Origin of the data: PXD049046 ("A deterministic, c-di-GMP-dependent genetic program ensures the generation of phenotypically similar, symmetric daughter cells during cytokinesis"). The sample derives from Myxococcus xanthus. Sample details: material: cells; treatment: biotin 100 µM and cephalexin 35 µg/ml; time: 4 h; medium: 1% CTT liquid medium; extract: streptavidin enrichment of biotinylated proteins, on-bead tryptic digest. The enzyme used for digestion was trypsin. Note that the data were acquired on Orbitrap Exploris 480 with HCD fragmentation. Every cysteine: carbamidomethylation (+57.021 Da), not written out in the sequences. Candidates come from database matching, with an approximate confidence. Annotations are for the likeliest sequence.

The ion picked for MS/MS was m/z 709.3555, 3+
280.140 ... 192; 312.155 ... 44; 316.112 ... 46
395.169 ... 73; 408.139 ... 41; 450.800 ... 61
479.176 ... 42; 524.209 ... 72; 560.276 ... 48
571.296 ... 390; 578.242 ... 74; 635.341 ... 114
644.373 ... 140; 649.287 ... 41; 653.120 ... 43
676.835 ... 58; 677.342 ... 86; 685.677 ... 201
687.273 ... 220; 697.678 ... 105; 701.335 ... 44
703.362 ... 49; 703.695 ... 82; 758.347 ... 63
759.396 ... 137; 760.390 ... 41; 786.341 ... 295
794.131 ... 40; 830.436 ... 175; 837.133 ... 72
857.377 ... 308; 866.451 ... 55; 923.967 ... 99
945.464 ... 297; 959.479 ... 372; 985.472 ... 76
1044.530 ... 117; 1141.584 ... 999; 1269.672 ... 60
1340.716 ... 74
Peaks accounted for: 644.373 y5 | 759.396 y6 | 830.436 y7 | 945.464 y8 | 1044.530 y9 | 1141.584 y10 | 571.296 y10(2+) | 1269.672 y11 | 635.341 y11(2+) | 1340.716 y12 | 866.451 y15(2+) | 923.967 y16(2+) | 959.479 y17(2+) | 685.677 y18(3+) | 280.140 b3 | 395.169 b4 | 524.209 b5 | 687.273 b6 | 786.341 b7 | 857.377 b8 | 985.472 b9 | 758.347 a7 | 312.155 int. PVD | 316.112 int. ADE | 408.139 int. DEY | 479.176 int. ADEY
Best match: AHADEYVAKPVDADQLVER - very strong
Modifications: none; Cleavages seen: 14 of 18; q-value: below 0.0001; Neutral mass: 2125.045 Da